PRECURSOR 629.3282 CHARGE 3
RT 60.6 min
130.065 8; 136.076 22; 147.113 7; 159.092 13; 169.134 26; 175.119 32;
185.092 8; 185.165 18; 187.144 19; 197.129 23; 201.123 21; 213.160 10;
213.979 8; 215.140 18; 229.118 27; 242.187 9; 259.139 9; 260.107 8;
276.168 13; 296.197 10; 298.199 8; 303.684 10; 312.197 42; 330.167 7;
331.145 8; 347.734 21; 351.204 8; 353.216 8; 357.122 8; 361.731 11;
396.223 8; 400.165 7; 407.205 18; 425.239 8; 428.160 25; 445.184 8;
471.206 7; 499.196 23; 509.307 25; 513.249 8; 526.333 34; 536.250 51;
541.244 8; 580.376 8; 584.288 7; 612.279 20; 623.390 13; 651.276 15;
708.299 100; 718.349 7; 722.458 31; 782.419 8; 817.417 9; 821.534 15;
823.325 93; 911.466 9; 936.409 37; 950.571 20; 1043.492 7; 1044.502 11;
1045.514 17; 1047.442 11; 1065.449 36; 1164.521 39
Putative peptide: IKVANPVVELDGDEMTR (very strong)
Modified residues: none
Precursor mass error: +0.7 ppm
Explained intensity: 67%
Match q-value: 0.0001
Precursor neutral mass: 1884.963 Da
Order not fixed by the main ion series: I1-K2, V3-N5
Fragment assignments:
169.13 int(PV-CO)
175.12 y1+
197.13 int(PV)
201.12 int(VE-CO)
229.12 int(VE)
242.19 b2+
259.14 y2-NH3+
276.17 y2+
296.20 int(PVV)
303.68 b6-NH3++
312.20 b6++
353.22 b7-NH3++
361.73 b7++
407.21 y3+
425.24 int(PVVE)
509.31 b5-NH3+
526.33 b5+
536.25 y4+
623.39 b6+
651.28 y5+
708.30 y6+
722.46 b7+
821.53 b8+
823.33 y7+
936.41 y8+
950.57 b9+
1047.44 y9-H2O+
1065.45 y9+
1164.52 y10+

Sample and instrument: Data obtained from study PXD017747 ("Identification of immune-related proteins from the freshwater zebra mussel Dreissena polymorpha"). Sample organism: Dreissena polymorpha. The sample was digested using trypsin. Measured on Q Exactive HF.